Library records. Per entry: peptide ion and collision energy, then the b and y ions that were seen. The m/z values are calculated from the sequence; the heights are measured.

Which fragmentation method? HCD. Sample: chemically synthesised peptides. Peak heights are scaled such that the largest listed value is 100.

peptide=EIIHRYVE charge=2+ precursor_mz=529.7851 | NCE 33
703.352;100 "y5"
816.436;84 "y6"
352.180;43 "y5++"
566.293;38 "y4"
408.722;31 "y6++"
243.134;26 "b2"
148.060;10 "y1"
406.724;9 "b6++"
456.259;8 "b7++"
465.264;7 "y7++"
649.378;6 "b5"
247.129;5 "y2"
812.441;5 "b6"
325.193;4 "b5++"
929.520;4 "y7"
493.277;2 "b4"
911.510;2 "b7"

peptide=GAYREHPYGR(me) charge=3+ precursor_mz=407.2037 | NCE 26
253.640;100 "y4++"
506.272;56 "y4"
714.332;49 "b6"
409.219;40 "y3"
357.670;19 "b6++"
246.156;14 "y2"
546.273;14 "y8++"
577.273;8 "b5"
464.741;7 "y7++"
189.135;4 "y1"
129.066;3 "b2"
448.230;3 "b4"
406.196;2 "b7++"
581.791;2 "y9++"

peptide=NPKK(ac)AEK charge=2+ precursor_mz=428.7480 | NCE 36
371.727;100 "y6++"
742.446;46 "y6"
517.298;45 "y4"
645.393;30 "y5"
147.113;26 "y1"
347.193;13 "y3"
276.155;7 "y2"
323.200;6 "y5++"
340.198;4 "b3"
510.303;4 "b4"
212.103;3 "b2"
581.341;3 "b5"

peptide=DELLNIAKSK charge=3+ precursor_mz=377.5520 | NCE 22
443.790;100 "y8++"
387.248;64 "y7++"
245.077;43 "b2"
660.404;38 "y6"
433.277;23 "y4"
330.706;15 "y6++"
546.361;13 "y5"
508.311;6 "y9++"
773.488;6 "y7"
234.145;5 "y2"
358.161;5 "b3"
362.240;5 "y3"
147.113;4 "y1"
273.684;2 "y5++"
585.288;2 "b5"
471.245;1 "b4"

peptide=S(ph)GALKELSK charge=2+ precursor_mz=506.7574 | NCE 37
717.451;100 "y6"
604.366;75 "y5"
234.145;70 "y2"
147.113;59 "y1"
476.271;51 "y4"
347.229;37 "y3"
296.064;23 "b3"
359.229;17 "y6++"
394.747;15 "y7++"
423.258;13 "y8++"
225.027;11 "b2"
845.509;8 "y8"
788.488;6 "y7"
666.286;3 "b6"
302.687;2 "y5++"

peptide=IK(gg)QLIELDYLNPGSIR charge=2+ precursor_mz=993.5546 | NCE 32
1276.653;100 "y11"
1389.737;61 "y12"
529.309;55 "y5"
919.500;54 "y8"
1147.611;47 "y10"
1502.821;43 "y13"
484.288;42 "b3"
1034.526;41 "y9"
1630.880;40 "y14"
643.352;25 "y6"
597.372;24 "b4"
356.229;17 "b2"
756.436;14 "y7"
710.456;12 "b5"
175.119;10 "y1"
839.499;7 "b6"
432.257;4 "y4"
937.013;4 "y15++"
952.583;4 "b7"
288.203;3 "y2"
1343.757;3 "b10"
375.235;2 "y3"
1067.609;2 "b8"

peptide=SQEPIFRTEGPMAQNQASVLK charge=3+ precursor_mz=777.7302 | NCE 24
994.025;100 "y18++"
216.098;46 "b2"
1058.546;40 "y19++"
345.140;29 "b3"
593.816;7 "y11++"
759.436;7 "y7"
887.495;7 "y8"
888.957;7 "y16++"
958.532;7 "y9"
622.327;6 "y12++"
815.422;6 "y15++"
147.113;4 "y1"
260.197;4 "y2"
945.499;4 "y17++"
1088.537;4 "b9"
446.297;3 "y4"
517.334;3 "y5"
722.848;3 "b13++"
1145.559;3 "b10"
1243.646;3 "y12"
479.769;1 "y9++"
645.393;1 "y6"
1186.625;1 "y11"

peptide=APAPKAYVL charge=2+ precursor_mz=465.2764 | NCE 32
169.097;100 "b2"
690.419;76 "y6"
132.102;61 "y1"
699.382;61 "b7"
761.456;28 "y7"
798.451;28 "b8"
465.282;26 "b5"
429.758;23 "y8++"
240.134;22 "b3"
297.186;19 "y5++"
231.170;16 "y2"
536.319;8 "b6"
345.713;7 "y6++"
593.366;7 "y5"
858.508;6 "y8"
337.187;1 "b4"

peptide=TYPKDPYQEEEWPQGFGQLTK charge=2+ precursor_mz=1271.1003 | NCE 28
1139.045;100 "y19++"
975.526;67 "y9"
605.293;29 "b5"
1161.605;15 "y10"
546.325;12 "y5"
750.414;12 "y7"
1936.908;12 "y16"
1566.675;10 "b12"
1290.648;8 "y11"
1419.690;8 "y12"
361.245;6 "y3"
1548.733;6 "y13"
248.160;4 "y2"
265.118;4 "b2"
693.393;4 "y6"
968.957;4 "y16++"
1122.510;4 "b9"
1220.576;4 "y20++"
1380.595;4 "b11"
1676.792;4 "y14"
1026.471;2 "y17++"

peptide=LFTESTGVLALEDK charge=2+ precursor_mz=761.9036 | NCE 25
1262.647;100 "y12"
1032.557;60 "y10"
261.160;51 "b2"
844.477;41 "y8"
945.525;29 "y9"
1161.600;29 "y11"
688.388;26 "y6"
575.304;21 "y5"
504.266;17 "y4"
362.207;15 "b3"
631.827;14 "y12++"
391.182;12 "y3"
262.140;11 "y2"
787.456;11 "y7"
705.362;9 "y13++"
491.250;7 "b4"
1409.716;6 "y13"
1019.541;5 "b10"
835.420;4 "b8"
147.113;3 "y1"
679.330;3 "b6"
578.282;2 "b5"
948.504;2 "b9"
1132.625;2 "b11"

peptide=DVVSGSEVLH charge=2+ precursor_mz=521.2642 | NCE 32
728.357;100 "y7"
215.103;84 "b2"
156.077;49 "y1"
269.161;45 "y2"
827.426;44 "y8"
641.325;33 "y6"
314.171;12 "b3"
368.229;11 "y3"
584.304;8 "y5"

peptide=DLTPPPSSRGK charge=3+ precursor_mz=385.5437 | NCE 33
364.706;100 "y7++"
631.352;89 "y6"
728.405;72 "y7"
316.180;34 "y6++"
229.118;33 "b2"
413.233;31 "y8++"
534.299;19 "y5"
447.267;6 "y4"
330.166;5 "b3"
147.113;4 "y1"
463.756;2 "y9++"
825.458;1 "y8"